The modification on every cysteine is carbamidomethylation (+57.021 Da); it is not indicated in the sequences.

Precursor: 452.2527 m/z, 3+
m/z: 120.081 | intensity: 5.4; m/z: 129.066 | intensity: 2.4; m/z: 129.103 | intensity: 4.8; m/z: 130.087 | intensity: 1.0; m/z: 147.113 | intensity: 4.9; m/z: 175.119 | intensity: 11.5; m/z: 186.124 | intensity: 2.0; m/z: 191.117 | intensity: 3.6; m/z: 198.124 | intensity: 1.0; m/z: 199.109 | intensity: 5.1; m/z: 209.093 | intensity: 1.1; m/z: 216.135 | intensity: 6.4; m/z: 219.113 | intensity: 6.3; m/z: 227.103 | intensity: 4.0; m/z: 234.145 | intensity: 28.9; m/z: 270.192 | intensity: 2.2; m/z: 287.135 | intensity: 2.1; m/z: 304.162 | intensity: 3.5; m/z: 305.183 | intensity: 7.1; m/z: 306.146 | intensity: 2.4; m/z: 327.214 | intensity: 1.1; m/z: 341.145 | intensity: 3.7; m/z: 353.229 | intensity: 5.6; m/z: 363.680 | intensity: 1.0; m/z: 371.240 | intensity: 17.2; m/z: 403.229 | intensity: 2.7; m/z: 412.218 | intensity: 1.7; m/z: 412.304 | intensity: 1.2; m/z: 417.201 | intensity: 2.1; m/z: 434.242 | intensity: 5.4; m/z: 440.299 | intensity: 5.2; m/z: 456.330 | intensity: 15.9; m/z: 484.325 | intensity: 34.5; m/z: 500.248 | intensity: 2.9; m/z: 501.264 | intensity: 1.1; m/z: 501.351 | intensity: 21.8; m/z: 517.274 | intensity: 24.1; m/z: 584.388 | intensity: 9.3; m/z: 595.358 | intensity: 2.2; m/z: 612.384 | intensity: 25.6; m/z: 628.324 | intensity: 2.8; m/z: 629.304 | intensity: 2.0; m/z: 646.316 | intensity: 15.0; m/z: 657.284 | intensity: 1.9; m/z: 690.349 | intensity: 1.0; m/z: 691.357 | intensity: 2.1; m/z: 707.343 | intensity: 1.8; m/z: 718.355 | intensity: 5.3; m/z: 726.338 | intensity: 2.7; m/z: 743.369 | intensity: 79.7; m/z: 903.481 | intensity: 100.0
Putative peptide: RLTLQPENVER
Probability correct: 0.99
Modified residues: none | Elemental formula: C57H99N19O19 | Calculated mass: 1353.7365 Da | Error: -0.1 ppm | Intensity explained: 54% | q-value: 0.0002 | Species: Trichoplusia ni | Precursor neutral mass: 1353.736 Da | Order not shown by the fragments: R1-L2
Peak identities: 175.119 [y1], 186.124 [b3^2+], 199.109 [internal PE-CO], 209.093 [internal PE-H2O], 227.103 [internal PE], 270.192 [b2], 287.135 [y2-NH3], 304.162 [y2], 341.145 [internal PEN], 353.229 [b3-H2O], 371.240 [b3], 403.229 [y3], 456.330 [a4], 484.325 [b4], 500.248 [y4-NH3], 517.274 [y4], 584.388 [a5], 595.358 [b5-NH3], 612.384 [b5], 646.316 [y5], 726.338 [y6-NH3], 743.369 [y6]

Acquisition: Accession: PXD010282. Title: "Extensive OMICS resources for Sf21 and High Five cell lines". Species in the dataset: Spodoptera frugiperda and Trichoplusia ni. Conditions of this sample: strain: High Five; material: cells; extract: tryptic peptides, high pH reversed-phase prefractionated; method: MaxQuant Andromeda peak list, HCD FTMS. The enzyme used for digestion was trypsin. Charge deconvolution was applied to those fragments whose charge was readable.